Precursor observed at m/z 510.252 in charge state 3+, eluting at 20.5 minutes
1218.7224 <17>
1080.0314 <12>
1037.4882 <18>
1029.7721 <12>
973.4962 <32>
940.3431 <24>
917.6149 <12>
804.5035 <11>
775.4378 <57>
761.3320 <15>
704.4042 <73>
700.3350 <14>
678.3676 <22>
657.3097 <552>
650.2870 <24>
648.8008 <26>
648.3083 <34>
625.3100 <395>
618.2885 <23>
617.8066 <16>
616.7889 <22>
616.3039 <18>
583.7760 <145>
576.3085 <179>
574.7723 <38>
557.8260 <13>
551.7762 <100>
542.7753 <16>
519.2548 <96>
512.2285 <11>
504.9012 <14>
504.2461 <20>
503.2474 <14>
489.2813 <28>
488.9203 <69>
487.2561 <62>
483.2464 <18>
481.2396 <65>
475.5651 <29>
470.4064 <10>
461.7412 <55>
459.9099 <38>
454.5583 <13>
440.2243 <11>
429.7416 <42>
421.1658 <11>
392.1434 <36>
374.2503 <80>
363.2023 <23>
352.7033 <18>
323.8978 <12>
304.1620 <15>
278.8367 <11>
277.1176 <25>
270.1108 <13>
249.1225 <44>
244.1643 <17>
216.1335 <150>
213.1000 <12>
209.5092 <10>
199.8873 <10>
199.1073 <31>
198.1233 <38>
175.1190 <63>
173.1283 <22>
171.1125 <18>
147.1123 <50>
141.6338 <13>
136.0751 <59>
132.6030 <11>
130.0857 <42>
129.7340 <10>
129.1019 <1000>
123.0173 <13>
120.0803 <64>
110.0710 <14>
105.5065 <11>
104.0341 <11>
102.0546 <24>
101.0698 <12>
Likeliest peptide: SKFEDM[Oxidation]AKSDKAR
Estimated probability: 0.99
Protein's organism: Homo sapiens
Peak labels:
102.05 → immonium E
120.08 → immonium F
175.12 → y1
198.12 → b2-18
199.11 → b2-17
216.13 → b2
352.70 → y6(2+)
363.20 → b3
374.25 → y3
392.14 → internal-FED
429.74 → y8-64(2+)
461.74 → y8(2+)
481.24 → y12(3+)
487.26 → y9-64(2+)
488.92 → precursor-64(3+)
489.28 → y4
504.25 → precursor-18(3+)
512.23 → b9-17(2+)
519.25 → y9(2+)
551.78 → y10-64(2+)
574.77 → y10-18(2+)
576.31 → y5
583.78 → y10(2+)
625.31 → y11-64(2+)
648.31 → y11-18(2+)
648.80 → y11-17(2+)
657.31 → y11(2+)
704.40 → y6
775.44 → y7

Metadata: Biological source: Homo sapiens. The peptides result from digestion with trypsin. The peptide ions were fragmented by HCD.